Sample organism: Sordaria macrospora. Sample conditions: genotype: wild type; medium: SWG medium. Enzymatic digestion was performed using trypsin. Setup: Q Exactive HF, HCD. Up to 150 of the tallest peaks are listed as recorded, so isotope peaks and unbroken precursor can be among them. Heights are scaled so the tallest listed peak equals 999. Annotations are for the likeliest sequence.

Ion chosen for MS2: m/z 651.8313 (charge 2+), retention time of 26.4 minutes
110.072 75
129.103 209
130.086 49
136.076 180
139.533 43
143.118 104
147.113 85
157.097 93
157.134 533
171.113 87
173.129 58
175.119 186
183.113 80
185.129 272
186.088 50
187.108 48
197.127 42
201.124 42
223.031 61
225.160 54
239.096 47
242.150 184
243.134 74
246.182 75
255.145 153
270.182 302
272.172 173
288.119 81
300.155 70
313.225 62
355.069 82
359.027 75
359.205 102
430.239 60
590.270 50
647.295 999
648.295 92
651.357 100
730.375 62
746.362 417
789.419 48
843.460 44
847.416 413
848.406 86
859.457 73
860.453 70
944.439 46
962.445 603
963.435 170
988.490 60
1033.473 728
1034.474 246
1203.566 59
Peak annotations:
175.12	y1 +R
272.17	y2 +P
359.21	y3 +S
430.24	y4 +A
590.27	y5 +C[Carbamidomethyl]
647.30	y6 +G
746.36	y7 +V
847.42	y8 +T
962.45	y9 +D
1033.47	y10 +A
157.10	b2 +VG
270.18	b3 +I
255.15	y2-NH3
129.10	a2
143.12	GI-CO internal
157.13	IA-CO internal
171.11	GI internal
173.13	TV-CO internal
183.11	TV-H2O internal
185.13	IA internal
201.12	TV internal
242.15	GIA internal
288.12	ADT internal
300.16	IAD internal
648.30	y6 M+1
1034.47	y10 M+1
Leading candidate: VGIADTVGC[Carbamidomethyl]ASPR (very high)
Modifications: carbamidomethylation on C9 | Calculated monoisotopic mass: 1301.6398 Da | Bonds covered: 11 of 12 | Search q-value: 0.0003 | Protein match: homocitrate synthase (SMACR_00737, A0A8S8ZY16) | Protein's organism: Sordaria macrospora | Neutral mass: 1301.648 Da